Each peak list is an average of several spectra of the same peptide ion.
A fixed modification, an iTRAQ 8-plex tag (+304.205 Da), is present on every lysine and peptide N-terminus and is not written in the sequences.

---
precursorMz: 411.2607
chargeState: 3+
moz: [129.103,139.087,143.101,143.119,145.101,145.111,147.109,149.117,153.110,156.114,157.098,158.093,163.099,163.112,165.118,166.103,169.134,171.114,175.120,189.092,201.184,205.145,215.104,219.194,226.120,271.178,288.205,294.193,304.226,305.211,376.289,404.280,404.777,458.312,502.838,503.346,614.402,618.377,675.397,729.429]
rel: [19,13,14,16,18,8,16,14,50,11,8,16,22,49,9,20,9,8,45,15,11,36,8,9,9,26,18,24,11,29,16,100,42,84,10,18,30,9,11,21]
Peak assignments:
y1 +R	175.120
y2 +L	288.205
y4 +GI	458.312
y6 +GV	614.402
y7 +D	729.429
b1 +V	404.280
b2 +V	503.346
b3 +D	618.377
b4 +G	675.397
y1-NH3	158.093
y2-NH3	271.178
a1	376.289
GV-CO internal	129.103
GI-CO internal	143.119
GV internal	157.098
GI internal	171.114
VD internal	215.104
tag ion	305.211
Leading candidate: VVDGVGILR - almost certain
Explained intensity: 54%
Stretches of unproven order: G6-I7

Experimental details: Sample species: Escherichia coli. Fragmentation | HCD.